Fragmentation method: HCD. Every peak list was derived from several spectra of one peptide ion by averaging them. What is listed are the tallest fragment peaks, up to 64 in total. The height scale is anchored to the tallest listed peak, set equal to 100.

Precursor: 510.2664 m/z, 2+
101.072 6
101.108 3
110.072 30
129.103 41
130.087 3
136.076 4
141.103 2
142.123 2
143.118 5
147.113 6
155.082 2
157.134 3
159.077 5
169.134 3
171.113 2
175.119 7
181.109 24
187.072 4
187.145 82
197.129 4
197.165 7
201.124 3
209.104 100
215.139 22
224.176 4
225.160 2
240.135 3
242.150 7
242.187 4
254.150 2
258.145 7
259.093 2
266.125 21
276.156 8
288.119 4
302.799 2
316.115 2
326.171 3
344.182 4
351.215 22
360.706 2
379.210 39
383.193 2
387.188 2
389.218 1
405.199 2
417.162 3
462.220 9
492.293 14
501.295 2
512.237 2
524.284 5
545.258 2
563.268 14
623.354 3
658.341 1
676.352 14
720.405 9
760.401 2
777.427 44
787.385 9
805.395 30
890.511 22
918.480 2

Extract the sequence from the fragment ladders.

In neutral form, the 2+ precursor at m/z 510.2664 has a mass of 1018.518 Da.

y ions: C-terminus first, starting mass water plus a proton (19.018):
y1 147.113: +128.095 = K
y2 276.156: +129.043 = E
y3 405.199: +129.043 = E
y4 462.220: +57.021 = G
y5 563.268: +101.048 = T
y6 676.352: +113.084 = L/I
y7 805.395: +129.043 = E
y8 918.480: +113.085 = L/I
End of the y ladder to MH+: 101.05 = T

Here is the b series, read from the N-terminus and starting from a proton (1.007):
b2 215.139: +214.132 = tentatively L/I + T, order unknown
b3 344.182: +129.043 = E

This spectrum was matched to TLELTGEEK, which has a computed mass of 1018.518 Da. Telling L from I takes more than these masses.

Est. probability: 99%
Peak labels:
101.11 immonium K
129.10 y1-H2O
130.09 y1-NH3
147.11 y1
187.15 a2
197.13 b2-H2O
215.14 b2
258.15 y2-H2O
276.16 y2
288.12 TGE internal
316.12 GEE internal
326.17 b3-H2O
344.18 b3
387.19 y3-H2O
405.20 y3
417.16 TGEE internal
462.22 y4
545.26 y5-H2O
563.27 y5
658.34 y6-H2O
676.35 y6
787.39 y7-H2O
805.40 y7
918.48 y8